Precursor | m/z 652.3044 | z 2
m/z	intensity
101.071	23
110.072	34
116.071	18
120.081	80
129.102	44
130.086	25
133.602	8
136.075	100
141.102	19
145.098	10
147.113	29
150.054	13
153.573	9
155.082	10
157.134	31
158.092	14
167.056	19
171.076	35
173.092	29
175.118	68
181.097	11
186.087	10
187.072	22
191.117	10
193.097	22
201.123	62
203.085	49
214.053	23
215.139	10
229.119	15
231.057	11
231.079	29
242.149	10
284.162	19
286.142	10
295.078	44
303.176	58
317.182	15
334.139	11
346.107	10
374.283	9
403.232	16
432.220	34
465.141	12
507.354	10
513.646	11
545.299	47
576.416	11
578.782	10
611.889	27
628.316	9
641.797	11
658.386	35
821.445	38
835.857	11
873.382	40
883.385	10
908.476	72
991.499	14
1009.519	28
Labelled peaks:
101.071,Imm-Q
136.075,Imm-Y
158.092,y1-NH3
175.118,y1
231.079,b2-CH4SO
295.078,b2
303.176,y2
432.220,y3
465.141,b4-H2O
545.299,y4
578.782,y9^2+
658.386,y5
821.445,y6
908.476,y7
991.499,y8-H2O
1009.519,y8
Possible sequences:
1. M(ox)M(ox)TSYIIEQR - very high
Elemental formula: C54H90N14O19S2
Precursor error: -0.4 ppm
Observed mass: 1302.594 Da
Order not fixed by the main ion series: none

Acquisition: The protein sample was treated with trypsin for digestion. Instrument of acquisition: Q Exactive. Fragments with a clear isotope pattern were recalculated as singly charged ions.